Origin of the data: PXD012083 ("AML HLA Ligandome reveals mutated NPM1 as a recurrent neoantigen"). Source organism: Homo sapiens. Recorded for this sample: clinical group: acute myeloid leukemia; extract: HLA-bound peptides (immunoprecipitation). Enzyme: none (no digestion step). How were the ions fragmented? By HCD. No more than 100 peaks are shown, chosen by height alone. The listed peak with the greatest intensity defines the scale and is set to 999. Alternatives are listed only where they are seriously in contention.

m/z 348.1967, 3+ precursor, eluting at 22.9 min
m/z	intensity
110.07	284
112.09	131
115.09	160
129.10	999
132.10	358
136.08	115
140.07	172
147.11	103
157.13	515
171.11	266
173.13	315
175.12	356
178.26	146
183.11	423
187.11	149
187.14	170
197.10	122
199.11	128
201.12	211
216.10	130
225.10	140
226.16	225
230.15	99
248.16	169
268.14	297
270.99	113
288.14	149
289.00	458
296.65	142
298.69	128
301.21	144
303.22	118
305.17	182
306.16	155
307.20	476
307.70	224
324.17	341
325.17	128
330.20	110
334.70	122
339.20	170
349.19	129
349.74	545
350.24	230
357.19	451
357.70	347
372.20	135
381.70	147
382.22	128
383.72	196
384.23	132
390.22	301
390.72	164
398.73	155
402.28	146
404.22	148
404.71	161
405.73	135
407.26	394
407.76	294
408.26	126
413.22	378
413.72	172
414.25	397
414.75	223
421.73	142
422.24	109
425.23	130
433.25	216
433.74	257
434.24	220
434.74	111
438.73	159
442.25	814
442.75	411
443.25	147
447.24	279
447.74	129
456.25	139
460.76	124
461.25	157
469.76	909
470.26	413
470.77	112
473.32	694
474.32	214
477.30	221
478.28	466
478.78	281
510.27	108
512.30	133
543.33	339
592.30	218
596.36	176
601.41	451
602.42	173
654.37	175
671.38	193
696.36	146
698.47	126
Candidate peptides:
#1 SQRQGRPTL - very high
Modifications: none
Mass error: +0.3 ppm
Explained intensity: 23%
Cleavages seen: 6 of 8
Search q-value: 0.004
Species: Homo sapiens
Precursor neutral mass: 1041.568 Da
Order taken from the database: G5-R6, P7-T8
Fragment assignments:
112.09  Imm-R-NH3
132.10  y1+
216.10  b2+
330.20  y3+
357.19  b6++
372.20  b3+
405.73  y7-NH3++
414.25  y7++
414.75  y7++ M+1
447.24  b8-H2O++
447.74  b8-H2O++ M+1
456.25  b8++
469.76  y8-NH3++
470.26  y8-NH3++ M+1
470.77  y8-NH3++ M+2
478.28  y8++
478.78  y8++ M+1
543.33  y5+
654.37  y6-NH3+
671.38  y6+
696.36  b6-NH3+